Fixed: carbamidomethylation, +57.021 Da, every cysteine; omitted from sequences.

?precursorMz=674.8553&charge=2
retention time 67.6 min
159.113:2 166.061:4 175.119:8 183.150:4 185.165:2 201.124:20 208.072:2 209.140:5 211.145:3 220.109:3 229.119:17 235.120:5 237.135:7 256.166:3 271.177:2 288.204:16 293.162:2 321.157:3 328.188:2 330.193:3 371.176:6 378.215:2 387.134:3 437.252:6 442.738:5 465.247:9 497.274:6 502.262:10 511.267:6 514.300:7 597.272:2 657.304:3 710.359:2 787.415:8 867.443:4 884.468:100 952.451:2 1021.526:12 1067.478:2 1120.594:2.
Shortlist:
  DIVHPICPELR	99%
Modifications: only the fixed ones
Elemental formula: C59H97N17O17S
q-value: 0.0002
Protein match: Putative septation protein SpoVG (spoVG, Q8RH88)
Order taken from the database: D1-I2, I6-C7, P8-E9
Assigned peaks: y(7) 884.468 | a(2) 201.124 | b(2) 229.119 | y(2) 288.204 | y(8) 1021.526 | y(8)-H2O²⁺ 502.262 | b(4) 465.247 | y(1) 175.119 | y(6) 787.415 | int(VH) 237.135 | y(4) 514.300 | a(4) 437.252 | int(PIC) 371.176 | y(8)²⁺ 511.267 | y(4)-NH3 497.274 | int(VH-CO) 209.140 | y(7)²⁺ 442.738 | int(HP) 235.120 | int(PI-CO) 183.150 | y(7)-NH3 867.443 | int(PI) 211.145 | int(CPE) 387.134 | y(5)-NH3 657.304 | int(PICPE) 597.272 | y(2)-NH3 271.177 | y(9) 1120.594 | b(3) 328.188 | int(PICPEL) 710.359

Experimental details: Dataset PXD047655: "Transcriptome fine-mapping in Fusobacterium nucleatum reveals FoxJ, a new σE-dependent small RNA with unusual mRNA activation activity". The analysed material came from Fusobacterium nucleatum subsp. nucleatum ATCC 23726. Experimental condition: strain: ATCC 23726; material: cells; genome: NZ_CP028109.1. Proteolysis was carried out with trypsin. Instrument: Orbitrap Fusion, HCD.